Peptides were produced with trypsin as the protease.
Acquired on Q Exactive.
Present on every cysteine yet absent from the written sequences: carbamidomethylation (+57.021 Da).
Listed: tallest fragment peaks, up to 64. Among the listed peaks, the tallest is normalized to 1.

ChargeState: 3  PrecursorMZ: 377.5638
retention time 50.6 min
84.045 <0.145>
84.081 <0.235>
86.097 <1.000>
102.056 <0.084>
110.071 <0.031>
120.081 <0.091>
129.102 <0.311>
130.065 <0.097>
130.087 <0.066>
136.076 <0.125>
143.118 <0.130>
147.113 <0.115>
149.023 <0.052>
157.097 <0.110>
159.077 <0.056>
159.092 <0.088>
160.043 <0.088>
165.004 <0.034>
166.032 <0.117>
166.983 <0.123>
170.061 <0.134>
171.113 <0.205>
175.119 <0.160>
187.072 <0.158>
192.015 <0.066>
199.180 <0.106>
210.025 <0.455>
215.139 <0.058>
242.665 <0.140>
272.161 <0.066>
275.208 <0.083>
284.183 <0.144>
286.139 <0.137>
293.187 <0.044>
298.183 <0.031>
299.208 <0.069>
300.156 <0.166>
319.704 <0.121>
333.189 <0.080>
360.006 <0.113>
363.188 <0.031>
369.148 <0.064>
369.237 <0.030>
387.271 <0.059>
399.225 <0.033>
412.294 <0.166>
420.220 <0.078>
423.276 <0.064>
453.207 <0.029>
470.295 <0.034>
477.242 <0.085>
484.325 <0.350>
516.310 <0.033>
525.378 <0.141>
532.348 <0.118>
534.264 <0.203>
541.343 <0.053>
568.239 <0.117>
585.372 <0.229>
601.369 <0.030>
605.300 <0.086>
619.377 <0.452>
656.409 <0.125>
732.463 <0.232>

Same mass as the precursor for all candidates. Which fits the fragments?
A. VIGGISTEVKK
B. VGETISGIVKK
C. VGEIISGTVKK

C
Ion types: b and y; matched: 3 for A, 6 for B and 10 for C.

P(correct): 99%
Matched peaks: 84.045 is immonium E-H2O, 84.081 is immonium K-NH3, 86.097 is immonium L/I, 102.056 is immonium E, 129.102 is a2+, 130.087 is y1-NH3+, 147.113 is y1+, 157.097 is b2+, 275.208 is y2+, 286.139 is b3+, 300.156 is int. GEI, 399.225 is b4+, 423.276 is y8++, 516.310 is y10++, 532.348 is y5+, 601.369 is y6-H2O+, 619.377 is y6+, 732.463 is y7+